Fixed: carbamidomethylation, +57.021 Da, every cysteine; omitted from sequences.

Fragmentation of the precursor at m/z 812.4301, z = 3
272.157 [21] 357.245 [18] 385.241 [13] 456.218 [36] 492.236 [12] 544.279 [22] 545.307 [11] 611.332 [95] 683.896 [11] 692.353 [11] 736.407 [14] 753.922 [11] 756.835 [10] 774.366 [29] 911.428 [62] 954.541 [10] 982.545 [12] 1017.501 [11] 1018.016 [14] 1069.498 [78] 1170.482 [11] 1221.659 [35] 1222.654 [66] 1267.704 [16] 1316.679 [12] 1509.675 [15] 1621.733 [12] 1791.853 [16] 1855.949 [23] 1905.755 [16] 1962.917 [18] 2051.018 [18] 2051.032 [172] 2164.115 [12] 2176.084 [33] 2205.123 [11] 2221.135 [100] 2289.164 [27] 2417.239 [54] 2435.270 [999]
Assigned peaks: y5 = 545.307 | y7 = 774.366 | y8 = 911.428 | y8²⁺ = 456.218 | y10 = 1069.498 | y19 = 2051.032 | y20 = 2164.115 | y21 = 2221.135 | b3 = 272.157 | b4 = 385.241 | b12 = 1267.704 | b13²⁺ = 683.896 | b21 = 2176.084 | b22 = 2289.164 | y19-NH3²⁺ = 1017.501 | b15-H2O²⁺ = 753.922 | a4 = 357.245 | prec = 2435.270
Ranking: {"TLGIPARPVTNFVSAHDNNGNLK": "90%"}
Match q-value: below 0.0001; From protein: Transglutaminase-like domain-containing protein (LOC116057795, A0A8C9YM72); Neutral mass: 2434.268 Da

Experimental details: Protease for the digest: trypsin. Measured on timsTOF Pro.